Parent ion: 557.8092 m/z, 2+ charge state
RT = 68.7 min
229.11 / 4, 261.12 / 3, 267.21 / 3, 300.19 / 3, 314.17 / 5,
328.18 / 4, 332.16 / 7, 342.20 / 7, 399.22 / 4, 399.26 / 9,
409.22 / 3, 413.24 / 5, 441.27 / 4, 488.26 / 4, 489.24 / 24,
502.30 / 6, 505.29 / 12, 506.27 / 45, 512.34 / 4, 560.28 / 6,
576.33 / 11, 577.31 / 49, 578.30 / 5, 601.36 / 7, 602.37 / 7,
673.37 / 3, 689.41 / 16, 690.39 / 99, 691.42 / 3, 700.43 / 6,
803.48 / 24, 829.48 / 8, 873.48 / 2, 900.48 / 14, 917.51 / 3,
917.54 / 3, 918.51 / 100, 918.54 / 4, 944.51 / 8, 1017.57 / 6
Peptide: AVDEVVDVLR (high)
Chemical formula: C48H83N13O17
Calculated monoisotopic mass: 1113.6030 Da
Error: +0.8 ppm
Intensity explained: 5%
Bonds covered: 4 of 9
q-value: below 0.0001
From protein: Large ribosomal subunit protein mL60 (mrpl31, Q9UR27)
Taxon: Schizosaccharomyces pombe
Order taken from the database: A1-V2, D3-E4, D7-R10
Fragment ions: 502.30: y4, 601.36: y5, 700.43: y6, 944.51: y8

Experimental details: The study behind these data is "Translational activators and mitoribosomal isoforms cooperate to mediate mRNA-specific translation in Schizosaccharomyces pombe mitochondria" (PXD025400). The sample derives from Schizosaccharomyces pombe 927. The proteins had been digested by trypsin. Instrument for these spectra: timsTOF Pro.